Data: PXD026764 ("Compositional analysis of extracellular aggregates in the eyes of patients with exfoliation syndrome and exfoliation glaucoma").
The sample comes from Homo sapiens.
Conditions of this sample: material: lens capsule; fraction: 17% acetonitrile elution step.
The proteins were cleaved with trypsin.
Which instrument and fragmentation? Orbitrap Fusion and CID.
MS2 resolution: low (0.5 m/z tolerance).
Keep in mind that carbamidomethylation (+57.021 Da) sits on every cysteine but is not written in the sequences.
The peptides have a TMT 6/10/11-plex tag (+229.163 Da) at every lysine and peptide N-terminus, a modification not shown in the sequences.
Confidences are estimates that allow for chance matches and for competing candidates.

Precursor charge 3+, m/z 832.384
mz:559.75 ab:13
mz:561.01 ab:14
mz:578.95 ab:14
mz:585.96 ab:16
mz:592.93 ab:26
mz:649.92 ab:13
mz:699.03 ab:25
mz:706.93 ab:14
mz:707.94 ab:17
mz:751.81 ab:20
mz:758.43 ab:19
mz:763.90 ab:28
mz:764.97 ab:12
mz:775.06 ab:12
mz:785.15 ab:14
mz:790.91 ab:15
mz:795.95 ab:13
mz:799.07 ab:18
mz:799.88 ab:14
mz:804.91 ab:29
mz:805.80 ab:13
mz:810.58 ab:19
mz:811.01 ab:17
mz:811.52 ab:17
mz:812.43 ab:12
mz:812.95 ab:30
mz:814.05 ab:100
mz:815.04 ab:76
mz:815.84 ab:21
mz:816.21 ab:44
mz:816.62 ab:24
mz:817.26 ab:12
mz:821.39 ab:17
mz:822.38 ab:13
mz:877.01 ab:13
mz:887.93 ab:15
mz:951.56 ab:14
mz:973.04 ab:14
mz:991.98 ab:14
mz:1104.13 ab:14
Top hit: no reliable match
Neutral mass: 2494.130 Da